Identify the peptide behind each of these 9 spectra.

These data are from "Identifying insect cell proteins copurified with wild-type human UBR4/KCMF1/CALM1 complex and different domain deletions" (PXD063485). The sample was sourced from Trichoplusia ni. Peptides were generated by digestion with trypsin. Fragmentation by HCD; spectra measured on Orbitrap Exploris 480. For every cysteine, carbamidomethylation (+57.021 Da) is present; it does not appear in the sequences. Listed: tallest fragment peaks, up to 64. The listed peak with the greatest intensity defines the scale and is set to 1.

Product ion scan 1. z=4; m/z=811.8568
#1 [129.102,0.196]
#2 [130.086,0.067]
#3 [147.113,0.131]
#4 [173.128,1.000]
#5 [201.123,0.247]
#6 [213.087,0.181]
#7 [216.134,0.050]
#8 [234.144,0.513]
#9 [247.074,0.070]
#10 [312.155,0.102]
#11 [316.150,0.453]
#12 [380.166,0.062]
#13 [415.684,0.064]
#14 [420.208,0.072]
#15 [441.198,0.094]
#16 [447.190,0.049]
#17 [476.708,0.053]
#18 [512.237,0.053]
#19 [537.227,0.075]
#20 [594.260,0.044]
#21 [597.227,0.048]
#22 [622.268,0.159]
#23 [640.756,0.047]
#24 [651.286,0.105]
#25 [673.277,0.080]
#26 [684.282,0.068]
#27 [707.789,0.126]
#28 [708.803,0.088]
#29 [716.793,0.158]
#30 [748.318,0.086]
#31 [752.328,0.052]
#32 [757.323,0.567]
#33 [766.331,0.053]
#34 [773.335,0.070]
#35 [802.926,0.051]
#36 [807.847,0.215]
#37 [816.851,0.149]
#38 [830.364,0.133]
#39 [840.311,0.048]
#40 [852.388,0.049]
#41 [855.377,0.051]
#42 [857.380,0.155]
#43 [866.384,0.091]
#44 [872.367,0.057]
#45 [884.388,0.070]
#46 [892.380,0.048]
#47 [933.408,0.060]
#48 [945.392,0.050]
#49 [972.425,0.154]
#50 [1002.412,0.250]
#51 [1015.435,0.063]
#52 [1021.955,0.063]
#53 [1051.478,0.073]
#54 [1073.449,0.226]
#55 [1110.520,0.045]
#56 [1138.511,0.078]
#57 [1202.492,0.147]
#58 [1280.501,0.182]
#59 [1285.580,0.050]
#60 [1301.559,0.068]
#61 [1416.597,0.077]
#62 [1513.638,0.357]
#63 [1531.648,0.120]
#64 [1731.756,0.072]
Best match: TVDMFSPEREHSESVPDVEAGDAHSDADSK, probability 0.99
Fragment ions:
- 129.10: y1-H2O
- 130.09: y1-NH3
- 147.11: y1
- 173.13: a2
- 201.12: b2
- 213.09: int(PD)
- 216.13: y2-H2O
- 234.14: y2
- 247.07: int(DM)
- 312.16: int(VPD)
- 316.15: b3
- 380.17: y7^2
- 415.68: y8^2
- 420.21: y4
- 441.20: int(PDVE)
- 447.19: b4
- 512.24: int(PDVEA)
- 537.23: y11^2
- 594.26: b5
- 622.27: y6
- 651.29: y13^2
- 748.32: y15-H2O^2
- 757.32: y15^2
- 773.34: b13^2
- 807.85: b14-H2O^2
- 816.85: b14^2
- 830.36: y8
- 855.38: y24^3
- 857.38: b15-H2O^2
- 866.38: b15^2
- 884.39: y25^3
- 933.41: y26^3
- 945.39: y9
- 972.43: b17^2
- 1002.41: y10
- 1015.44: y28^3
- 1021.96: b18^2
- 1073.45: y11
- 1202.49: y12
- 1301.56: y13
- 1513.64: y15
- 1731.76: b15

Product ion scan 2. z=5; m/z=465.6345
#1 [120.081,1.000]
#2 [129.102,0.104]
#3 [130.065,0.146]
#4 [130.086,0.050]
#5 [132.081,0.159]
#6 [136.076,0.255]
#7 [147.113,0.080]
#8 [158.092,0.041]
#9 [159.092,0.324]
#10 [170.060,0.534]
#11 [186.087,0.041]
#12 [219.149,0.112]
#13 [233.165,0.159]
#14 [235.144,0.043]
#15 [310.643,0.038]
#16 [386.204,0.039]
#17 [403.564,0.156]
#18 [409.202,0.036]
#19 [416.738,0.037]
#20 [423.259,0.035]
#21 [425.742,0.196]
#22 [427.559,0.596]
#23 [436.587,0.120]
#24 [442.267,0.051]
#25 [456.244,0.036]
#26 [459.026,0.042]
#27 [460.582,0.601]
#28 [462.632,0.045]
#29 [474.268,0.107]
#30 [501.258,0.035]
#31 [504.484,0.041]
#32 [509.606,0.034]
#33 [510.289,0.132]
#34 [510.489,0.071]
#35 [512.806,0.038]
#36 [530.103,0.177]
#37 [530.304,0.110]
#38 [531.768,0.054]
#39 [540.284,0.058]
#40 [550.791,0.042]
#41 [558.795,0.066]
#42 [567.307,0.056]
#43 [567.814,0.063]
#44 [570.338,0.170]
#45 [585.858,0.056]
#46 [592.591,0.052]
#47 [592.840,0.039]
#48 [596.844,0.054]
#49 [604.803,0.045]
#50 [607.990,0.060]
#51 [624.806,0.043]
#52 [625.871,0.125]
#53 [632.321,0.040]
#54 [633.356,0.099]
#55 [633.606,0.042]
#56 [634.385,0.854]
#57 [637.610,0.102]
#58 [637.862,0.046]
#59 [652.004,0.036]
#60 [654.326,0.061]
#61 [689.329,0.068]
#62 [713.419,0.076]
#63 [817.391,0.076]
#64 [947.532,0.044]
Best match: WNAMHVRIAWEIYNHQQK, probability 0.90
Fragment ions:
- 129.10: y1-H2O
- 130.09: y1-NH3
- 136.08: imm Y
- 147.11: y1
- 159.09: imm W
- 386.20: y3-NH3
- 409.20: y6^2
- 531.77: b9-NH3^2
- 540.28: y4
- 607.99: y14^3
- 624.81: b10-NH3^2
- 654.33: y5
- 689.33: b11-NH3^2
- 817.39: y6

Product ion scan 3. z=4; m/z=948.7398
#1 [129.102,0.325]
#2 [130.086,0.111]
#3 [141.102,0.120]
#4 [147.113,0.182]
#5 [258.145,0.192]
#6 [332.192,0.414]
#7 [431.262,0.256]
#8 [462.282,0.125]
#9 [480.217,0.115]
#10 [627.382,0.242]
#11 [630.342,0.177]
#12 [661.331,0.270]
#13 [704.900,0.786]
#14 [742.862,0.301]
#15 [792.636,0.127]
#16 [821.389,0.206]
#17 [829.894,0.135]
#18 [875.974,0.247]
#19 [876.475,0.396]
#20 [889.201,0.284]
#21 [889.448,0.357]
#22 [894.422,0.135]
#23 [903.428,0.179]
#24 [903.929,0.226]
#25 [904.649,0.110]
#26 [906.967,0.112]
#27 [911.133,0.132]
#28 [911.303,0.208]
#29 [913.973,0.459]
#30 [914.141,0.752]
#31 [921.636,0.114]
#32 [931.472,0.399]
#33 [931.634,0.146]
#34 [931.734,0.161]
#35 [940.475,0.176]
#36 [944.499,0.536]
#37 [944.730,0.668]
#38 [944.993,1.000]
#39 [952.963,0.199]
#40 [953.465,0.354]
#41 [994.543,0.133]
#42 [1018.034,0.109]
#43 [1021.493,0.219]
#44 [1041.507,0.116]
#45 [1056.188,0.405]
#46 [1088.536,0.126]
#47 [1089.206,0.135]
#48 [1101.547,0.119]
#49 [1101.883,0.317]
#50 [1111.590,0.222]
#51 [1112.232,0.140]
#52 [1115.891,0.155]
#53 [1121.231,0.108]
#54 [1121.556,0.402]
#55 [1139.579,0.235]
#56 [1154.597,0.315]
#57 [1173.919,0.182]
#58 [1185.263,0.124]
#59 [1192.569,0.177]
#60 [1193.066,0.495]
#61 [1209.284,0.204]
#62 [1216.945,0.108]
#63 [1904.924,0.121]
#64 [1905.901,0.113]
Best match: APAHLHRFYNNYSSFVHGGLDAPNRETLPVVGQK, probability 0.90
Fragment ions:
- 129.10: y1-H2O
- 130.09: y1-NH3
- 141.10: a2
- 147.11: y1
- 258.15: y2-NH3
- 332.19: y3
- 431.26: y4
- 627.38: y6
- 661.33: b11^2
- 704.90: y13^2
- 742.86: b12^2
- 829.89: b14^2
- 875.97: y17^2
- 876.48: y17^2 iso1
- 894.42: b15-H2O^2
- 903.43: b15^2
- 903.93: b15^2 iso1
- 944.50: y18^2
- 944.99: y18^2 iso1
- 952.96: b16^2
- 953.47: b16^2 iso1
- 1021.49: b17^2
- 1101.55: y29^3
- 1101.88: y29^3 iso1
- 1121.23: b30^3
- 1121.56: b30^3 iso1
- 1154.60: y22^2
- 1192.57: b21^2
- 1193.07: b21^2 iso1
- 1904.92: b16

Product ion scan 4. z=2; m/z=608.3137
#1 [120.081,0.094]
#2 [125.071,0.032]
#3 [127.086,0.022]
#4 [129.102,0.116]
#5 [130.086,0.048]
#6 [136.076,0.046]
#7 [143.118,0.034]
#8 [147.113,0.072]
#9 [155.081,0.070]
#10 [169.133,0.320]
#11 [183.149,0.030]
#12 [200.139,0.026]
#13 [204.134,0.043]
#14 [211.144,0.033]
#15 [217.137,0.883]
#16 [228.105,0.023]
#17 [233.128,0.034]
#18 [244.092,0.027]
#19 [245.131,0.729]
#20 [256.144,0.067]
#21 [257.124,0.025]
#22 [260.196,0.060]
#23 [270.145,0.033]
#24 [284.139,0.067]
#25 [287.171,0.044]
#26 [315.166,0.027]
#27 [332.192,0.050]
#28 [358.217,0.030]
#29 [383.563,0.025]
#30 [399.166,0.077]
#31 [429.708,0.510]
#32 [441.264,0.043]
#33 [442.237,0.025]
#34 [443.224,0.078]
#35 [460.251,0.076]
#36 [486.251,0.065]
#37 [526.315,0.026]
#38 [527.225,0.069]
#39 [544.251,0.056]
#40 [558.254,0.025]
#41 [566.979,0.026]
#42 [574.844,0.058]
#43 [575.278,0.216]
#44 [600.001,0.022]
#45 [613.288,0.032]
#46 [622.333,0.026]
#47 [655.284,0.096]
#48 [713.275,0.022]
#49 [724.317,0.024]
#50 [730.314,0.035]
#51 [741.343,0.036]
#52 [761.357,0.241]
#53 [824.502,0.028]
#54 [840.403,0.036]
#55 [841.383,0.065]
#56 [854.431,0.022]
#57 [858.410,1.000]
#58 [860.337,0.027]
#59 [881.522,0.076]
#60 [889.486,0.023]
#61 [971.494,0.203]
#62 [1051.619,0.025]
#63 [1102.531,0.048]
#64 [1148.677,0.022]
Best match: IMLPWDQQGK, probability 0.99
Fragment ions:
- 129.10: y1-H2O
- 130.09: y1-NH3
- 147.11: y1
- 183.15: int(LP-CO)
- 204.13: y2
- 211.14: int(LP)
- 217.14: a2
- 244.09: int(DQ)
- 245.13: b2
- 256.14: int(PW-CO)
- 257.12: int(QQ)
- 284.14: int(PW)
- 315.17: y3-NH3
- 332.19: y3
- 358.22: b3
- 399.17: int(PWD)
- 429.71: y7^2
- 443.22: y4-NH3
- 460.25: y4
- 486.25: y8^2
- 527.23: int(PWDQ)
- 558.25: y5-NH3
- 575.28: y5
- 655.28: int(PWDQQ)
- 761.36: y6
- 840.40: y7-H2O
- 841.38: y7-NH3
- 858.41: y7
- 971.49: y8
- 1102.53: y9

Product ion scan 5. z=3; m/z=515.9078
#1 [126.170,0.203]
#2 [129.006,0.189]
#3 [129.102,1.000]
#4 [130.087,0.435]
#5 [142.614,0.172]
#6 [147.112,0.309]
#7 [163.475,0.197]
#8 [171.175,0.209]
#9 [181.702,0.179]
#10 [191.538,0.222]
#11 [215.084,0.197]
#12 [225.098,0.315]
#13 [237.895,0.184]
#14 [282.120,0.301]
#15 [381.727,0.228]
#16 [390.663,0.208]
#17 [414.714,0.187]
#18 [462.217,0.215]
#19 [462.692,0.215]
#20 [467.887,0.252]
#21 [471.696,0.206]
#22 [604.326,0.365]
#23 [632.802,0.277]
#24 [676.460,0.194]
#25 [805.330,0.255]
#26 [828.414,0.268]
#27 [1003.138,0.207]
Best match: SGHSYWSHLESQK, probability 0.90
Fragment ions:
- 129.10: y1-H2O
- 130.09: y1-NH3
- 147.11: y1
- 282.12: b3
- 414.71: y7^2
- 462.69: b8-H2O^2
- 467.89: y11^3
- 471.70: b8^2
- 604.33: y5
- 632.80: y10^2
- 805.33: b7
- 828.41: y7

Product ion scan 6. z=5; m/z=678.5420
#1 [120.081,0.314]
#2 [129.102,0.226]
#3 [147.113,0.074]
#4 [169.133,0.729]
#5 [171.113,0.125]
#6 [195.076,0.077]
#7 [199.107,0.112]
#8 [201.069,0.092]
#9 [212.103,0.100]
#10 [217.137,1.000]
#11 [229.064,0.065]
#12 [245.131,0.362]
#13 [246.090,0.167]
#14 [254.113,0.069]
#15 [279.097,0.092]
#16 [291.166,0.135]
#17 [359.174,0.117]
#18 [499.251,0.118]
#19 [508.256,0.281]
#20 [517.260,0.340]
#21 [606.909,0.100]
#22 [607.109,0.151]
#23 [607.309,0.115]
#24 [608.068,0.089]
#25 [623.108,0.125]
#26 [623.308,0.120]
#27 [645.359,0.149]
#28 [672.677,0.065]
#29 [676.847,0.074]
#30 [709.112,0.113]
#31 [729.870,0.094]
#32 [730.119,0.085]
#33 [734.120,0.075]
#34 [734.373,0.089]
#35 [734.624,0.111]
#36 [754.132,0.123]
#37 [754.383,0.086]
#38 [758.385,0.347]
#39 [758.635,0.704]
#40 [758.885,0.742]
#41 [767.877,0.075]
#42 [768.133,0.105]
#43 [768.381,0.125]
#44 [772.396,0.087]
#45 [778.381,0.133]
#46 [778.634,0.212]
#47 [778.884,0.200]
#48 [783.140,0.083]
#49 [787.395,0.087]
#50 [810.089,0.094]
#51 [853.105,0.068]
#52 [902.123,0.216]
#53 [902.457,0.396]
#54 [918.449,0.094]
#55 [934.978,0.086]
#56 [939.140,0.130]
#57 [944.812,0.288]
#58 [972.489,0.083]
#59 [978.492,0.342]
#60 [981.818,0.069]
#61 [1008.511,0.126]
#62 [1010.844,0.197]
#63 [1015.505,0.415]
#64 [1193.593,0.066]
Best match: IMNPTQFELPREMRIPCIFPGTDKPESGK, probability 0.99
Fragment ions:
- 120.08: imm F
- 129.10: y1-H2O
- 147.11: y1
- 217.14: a2
- 245.13: b2
- 291.17: y3
- 359.17: b3
- 499.25: y5-H2O
- 508.26: y10^2
- 517.26: y5
- 606.91: y26^5
- 607.11: y26^5 iso1
- 607.31: y26^5 iso2
- 645.36: y6
- 772.40: y20^3
- 810.09: y21^3
- 853.11: y22^3
- 902.12: y23^3
- 902.46: y23^3 iso1
- 918.45: y9
- 944.81: y24^3
- 978.49: y25^3
- 1010.84: y26^3
- 1015.51: y10

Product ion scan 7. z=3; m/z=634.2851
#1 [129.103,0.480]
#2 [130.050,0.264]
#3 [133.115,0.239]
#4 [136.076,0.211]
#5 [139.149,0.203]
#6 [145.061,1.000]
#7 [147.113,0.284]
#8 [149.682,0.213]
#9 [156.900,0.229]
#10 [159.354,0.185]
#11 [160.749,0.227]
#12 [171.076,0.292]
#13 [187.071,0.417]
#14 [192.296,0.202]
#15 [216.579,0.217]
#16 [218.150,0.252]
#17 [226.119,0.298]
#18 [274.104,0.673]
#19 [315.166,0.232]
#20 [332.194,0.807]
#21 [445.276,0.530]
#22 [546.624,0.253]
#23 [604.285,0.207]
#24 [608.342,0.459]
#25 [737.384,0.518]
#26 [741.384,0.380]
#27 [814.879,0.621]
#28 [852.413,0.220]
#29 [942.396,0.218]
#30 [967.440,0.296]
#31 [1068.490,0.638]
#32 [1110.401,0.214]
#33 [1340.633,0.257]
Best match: SGESTENKTDDEYLNAK, probability 0.99
Fragment ions:
- 129.10: y1-H2O
- 136.08: imm Y
- 145.06: b2
- 147.11: y1
- 187.07: int(GE)
- 218.15: y2
- 274.10: b3
- 315.17: y3-NH3
- 332.19: y3
- 445.28: y4
- 608.34: y5
- 737.38: y6
- 852.41: y7
- 967.44: y8
- 1068.49: y9

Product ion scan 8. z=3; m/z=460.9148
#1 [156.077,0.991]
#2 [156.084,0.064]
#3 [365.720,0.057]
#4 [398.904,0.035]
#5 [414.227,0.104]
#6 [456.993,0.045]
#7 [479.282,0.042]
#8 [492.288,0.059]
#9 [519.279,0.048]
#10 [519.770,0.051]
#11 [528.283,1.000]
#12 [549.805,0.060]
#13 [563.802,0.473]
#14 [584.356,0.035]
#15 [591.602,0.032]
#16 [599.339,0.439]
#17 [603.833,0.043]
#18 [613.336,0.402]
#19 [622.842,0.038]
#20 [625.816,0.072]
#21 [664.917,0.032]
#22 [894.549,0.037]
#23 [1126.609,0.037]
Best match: ISRAQRDIDAVH, probability 0.90
Fragment ions:
- 156.08: y1
- 414.23: b7^2
- 519.28: b9-H2O^2
- 519.77: b9-NH3^2
- 528.28: b9^2
- 563.80: b10^2
- 613.34: b11^2
- 625.82: y11-NH3^2

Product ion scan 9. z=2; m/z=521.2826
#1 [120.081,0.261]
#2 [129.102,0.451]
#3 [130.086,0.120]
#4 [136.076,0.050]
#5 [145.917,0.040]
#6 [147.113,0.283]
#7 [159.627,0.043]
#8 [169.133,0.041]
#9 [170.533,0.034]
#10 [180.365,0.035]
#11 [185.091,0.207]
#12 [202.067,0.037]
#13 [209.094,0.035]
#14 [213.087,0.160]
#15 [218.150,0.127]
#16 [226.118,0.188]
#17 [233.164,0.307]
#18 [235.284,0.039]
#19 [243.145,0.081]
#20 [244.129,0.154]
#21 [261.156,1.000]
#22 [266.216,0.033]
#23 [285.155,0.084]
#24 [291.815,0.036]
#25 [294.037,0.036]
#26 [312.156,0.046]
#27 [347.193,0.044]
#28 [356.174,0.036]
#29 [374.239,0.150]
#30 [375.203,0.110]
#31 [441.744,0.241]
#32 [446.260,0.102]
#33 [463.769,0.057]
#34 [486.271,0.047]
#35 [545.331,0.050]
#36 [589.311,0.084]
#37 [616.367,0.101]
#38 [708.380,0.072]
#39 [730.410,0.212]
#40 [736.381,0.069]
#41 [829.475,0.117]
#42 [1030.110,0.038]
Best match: DPVNAVVEAK, probability 0.99
Fragment ions:
- 129.10: y1-H2O
- 130.09: y1-NH3
- 147.11: y1
- 185.09: a2
- 213.09: b2
- 218.15: y2
- 285.16: int(VNA)
- 312.16: b3
- 347.19: y3
- 446.26: y4
- 463.77: y9^2
- 545.33: y5
- 616.37: y6
- 730.41: y7
- 829.48: y8